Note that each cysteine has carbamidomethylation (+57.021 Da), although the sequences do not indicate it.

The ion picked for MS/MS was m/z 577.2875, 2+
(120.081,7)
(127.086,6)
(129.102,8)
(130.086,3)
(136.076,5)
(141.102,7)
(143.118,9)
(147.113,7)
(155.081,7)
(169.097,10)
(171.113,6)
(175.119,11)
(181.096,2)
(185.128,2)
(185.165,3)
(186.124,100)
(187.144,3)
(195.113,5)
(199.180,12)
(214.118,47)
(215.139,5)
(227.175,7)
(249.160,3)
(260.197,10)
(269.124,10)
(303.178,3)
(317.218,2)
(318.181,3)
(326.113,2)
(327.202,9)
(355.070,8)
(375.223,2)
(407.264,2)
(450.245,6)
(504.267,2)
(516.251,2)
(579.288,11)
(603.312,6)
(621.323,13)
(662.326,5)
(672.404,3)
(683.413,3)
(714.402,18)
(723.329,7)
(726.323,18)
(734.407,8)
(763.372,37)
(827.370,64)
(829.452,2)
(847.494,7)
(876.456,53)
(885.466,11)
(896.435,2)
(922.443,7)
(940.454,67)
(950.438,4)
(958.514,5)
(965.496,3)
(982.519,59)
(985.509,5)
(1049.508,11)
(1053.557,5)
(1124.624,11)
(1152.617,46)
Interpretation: NVITM[+15.9949]EFQR
Estimated probability: 0.99
Annotation: 120.081 is immonium F | 175.119 is y1 | 186.124 is a2 | 187.144 is int(IT-CO) | 214.118 is b2 | 215.139 is int(IT) | 303.178 is y2 | 327.202 is b3 | 450.245 is y3 | 579.288 is y4 | 662.326 is y5-CH4SO | 726.323 is y5 | 763.372 is y6-CH4SO | 827.370 is y6 | 876.456 is y7-CH4SO | 922.443 is y7-H2O | 940.454 is y7

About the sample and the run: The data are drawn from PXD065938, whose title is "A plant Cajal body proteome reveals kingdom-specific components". The origin of the sample is Nicotiana benthamiana. Experimental condition: material: leaf nuclear fractions and isolated Cajal bodies; extract: fluorescence-activated sorted nuclei and particles, crosslink reversed; method: label-free, Orbitrap Exploris 480, top20 HCD; pooled peak list. Protease used: trypsin. The peak lists were processed by MaxQuant, which moves fragments of known charge to their 1+ m/z.